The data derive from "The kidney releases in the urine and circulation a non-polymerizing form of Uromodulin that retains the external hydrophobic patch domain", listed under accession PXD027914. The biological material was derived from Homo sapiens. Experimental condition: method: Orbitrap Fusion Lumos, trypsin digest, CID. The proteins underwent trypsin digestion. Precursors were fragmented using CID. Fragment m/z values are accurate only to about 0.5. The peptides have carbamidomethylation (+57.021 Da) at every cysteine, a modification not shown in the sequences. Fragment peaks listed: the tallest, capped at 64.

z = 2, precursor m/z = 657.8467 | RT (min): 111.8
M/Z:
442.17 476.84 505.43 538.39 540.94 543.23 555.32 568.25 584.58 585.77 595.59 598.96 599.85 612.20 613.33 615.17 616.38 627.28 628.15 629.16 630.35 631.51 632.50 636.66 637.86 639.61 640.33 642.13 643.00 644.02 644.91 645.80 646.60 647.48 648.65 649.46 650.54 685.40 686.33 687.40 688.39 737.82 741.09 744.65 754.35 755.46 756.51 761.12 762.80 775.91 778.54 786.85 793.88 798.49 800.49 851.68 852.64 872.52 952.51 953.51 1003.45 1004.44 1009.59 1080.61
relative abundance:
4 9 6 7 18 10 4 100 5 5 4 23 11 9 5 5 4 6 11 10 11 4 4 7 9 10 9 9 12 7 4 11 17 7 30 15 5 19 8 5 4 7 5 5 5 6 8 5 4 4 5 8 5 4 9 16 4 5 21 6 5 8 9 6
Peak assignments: 538.39 y(4), 685.40 y(5) +F, 798.49 y(6) +L, 952.51 y(8) +PG, 476.84 y(8)(2+), 1009.59 y(9) +G, 1080.61 y(10) +A, 540.94 y(10)(2+), 630.35 b(7), 442.17 b(5)-H2O, 612.20 b(7)-H2O, 631.51 b(7) iso1, 686.33 y(5) iso1, 953.51 y(8) iso1
Candidate peptides:
1. FSAGPGLFSYIR | 0.99
Modified residues: none | Calculated mass: 1313.6768 Da | Error: +1.5 ppm | Share of listed intensity explained: 22% | Backbone bonds with an ion: 6 of 11 | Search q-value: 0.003 | Organism: Homo sapiens | Residues whose order the peaks leave open: F1-S2, P5-G6, S9-R12